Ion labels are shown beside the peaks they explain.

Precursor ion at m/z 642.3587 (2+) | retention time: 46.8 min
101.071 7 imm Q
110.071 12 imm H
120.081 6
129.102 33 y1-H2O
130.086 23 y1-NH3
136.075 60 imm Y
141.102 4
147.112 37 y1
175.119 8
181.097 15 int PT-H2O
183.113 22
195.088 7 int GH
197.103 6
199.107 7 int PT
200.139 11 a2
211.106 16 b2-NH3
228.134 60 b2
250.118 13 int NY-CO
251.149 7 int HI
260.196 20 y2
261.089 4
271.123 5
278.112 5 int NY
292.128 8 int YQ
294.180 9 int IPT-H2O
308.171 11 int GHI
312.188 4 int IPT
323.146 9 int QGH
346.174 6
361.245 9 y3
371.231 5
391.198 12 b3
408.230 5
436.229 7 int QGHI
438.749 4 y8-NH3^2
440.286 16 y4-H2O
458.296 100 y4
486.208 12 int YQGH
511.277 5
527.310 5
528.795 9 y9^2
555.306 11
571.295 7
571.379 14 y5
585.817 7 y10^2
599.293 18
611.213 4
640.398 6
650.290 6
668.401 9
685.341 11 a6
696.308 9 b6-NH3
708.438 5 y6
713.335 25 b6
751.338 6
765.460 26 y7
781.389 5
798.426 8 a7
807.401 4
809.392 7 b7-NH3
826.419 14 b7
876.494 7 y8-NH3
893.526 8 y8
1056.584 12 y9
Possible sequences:
1. LNYQGHIPTLK (prob. 99%)
Modifications: none
Formula: C59H94N16O16
Mass error: -0.4 ppm
Explained intensity: 82%
Bond coverage: 10 of 10
Order not shown by the fragments: none

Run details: Taxon: Drosophila melanogaster. Digestion enzyme: trypsin. Note that the data were acquired on Q Exactive with HCD fragmentation.